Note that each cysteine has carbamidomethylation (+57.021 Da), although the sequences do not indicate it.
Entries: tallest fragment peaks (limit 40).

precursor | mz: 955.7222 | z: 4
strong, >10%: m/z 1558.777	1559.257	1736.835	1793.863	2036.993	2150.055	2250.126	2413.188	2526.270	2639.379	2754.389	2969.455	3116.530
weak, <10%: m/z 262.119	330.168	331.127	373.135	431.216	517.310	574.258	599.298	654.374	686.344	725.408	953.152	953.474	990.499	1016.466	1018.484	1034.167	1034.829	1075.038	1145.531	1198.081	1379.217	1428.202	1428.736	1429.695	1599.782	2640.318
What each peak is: 262.119 = FN internal, 330.168 = b(3), 331.127 = NTD internal, 431.216 = b(4), 517.310 = y(5), 654.374 = y(6), 686.344 = b(7)-H2O, 725.408 = y(7), 990.499 = y(27)^3, 1016.466 = y(9), 1018.484 = y(19)^2, 1075.038 = y(20)^2, 1145.531 = y(10), 1198.081 = y(22)-H2O^2, 1428.202 = y(26)^2, 1429.695 = y(13), 1558.777 = y(28)^2, 1599.782 = y(15), 1736.835 = y(16), 1793.863 = y(17), 2250.126 = y(21), 2413.188 = y(22), 2526.270 = y(23), 2639.379 = y(24), 2754.389 = y(25), 2969.455 = y(27), 3116.530 = y(28)
Putative peptide: ITDTSSVFNTDLLYTIELGHGLNVAECMAHSALAR
ID confidence: secure
Modified residues: only the fixed ones; Molecular formula: C165H263N45O55S2; Calculated monoisotopic mass: 3818.8608 Da; Cleavages seen: 21 of 34; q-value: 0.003; Residues whose order the peaks leave open: I1-D3, S5-V7, E17-L18, G21-L22, N23-A25, C27-M28, S31-R35

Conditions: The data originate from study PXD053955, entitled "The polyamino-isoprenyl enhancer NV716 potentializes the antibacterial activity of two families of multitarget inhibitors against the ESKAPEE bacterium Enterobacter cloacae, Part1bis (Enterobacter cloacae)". The analysed material came from Enterobacter cloacae. Recorded for this sample: strain: ATCC 23355; material: cell lysate; extract: streptavidin enrichment of click-labelled proteins. enzyme=trypsin. Run on Q Exactive Plus. Where isotope peaks gave a fragment's charge, it was converted to its singly charged m/z.